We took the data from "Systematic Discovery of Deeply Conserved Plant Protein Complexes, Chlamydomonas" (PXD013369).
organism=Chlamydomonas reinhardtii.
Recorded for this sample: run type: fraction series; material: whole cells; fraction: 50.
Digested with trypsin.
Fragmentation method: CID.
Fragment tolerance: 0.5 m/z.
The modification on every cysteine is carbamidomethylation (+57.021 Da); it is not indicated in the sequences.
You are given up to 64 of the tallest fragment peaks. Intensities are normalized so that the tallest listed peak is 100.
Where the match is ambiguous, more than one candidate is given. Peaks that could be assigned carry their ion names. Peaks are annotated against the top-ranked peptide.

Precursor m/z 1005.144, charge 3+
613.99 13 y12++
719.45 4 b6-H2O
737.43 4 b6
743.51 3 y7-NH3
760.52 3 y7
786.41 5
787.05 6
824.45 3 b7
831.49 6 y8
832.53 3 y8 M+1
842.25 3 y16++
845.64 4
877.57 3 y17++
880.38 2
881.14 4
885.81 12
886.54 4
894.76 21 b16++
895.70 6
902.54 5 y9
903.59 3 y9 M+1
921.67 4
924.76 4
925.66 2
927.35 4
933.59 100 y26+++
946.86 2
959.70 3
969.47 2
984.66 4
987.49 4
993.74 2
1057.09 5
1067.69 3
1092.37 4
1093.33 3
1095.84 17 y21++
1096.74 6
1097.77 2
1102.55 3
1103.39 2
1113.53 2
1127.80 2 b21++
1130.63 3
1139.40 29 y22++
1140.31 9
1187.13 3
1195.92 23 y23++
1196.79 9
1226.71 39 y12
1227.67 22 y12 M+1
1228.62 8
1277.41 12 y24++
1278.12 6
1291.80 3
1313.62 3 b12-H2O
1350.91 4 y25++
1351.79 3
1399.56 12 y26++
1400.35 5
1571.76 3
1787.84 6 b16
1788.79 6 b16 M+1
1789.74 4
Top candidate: DTPFYISGESYAGHYVPNLAADIVDGNK (prob. 0.99)
Explained intensity: 69%
Cleavages seen: 12 of 27
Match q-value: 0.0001
Taxon: Chlamydomonas reinhardtii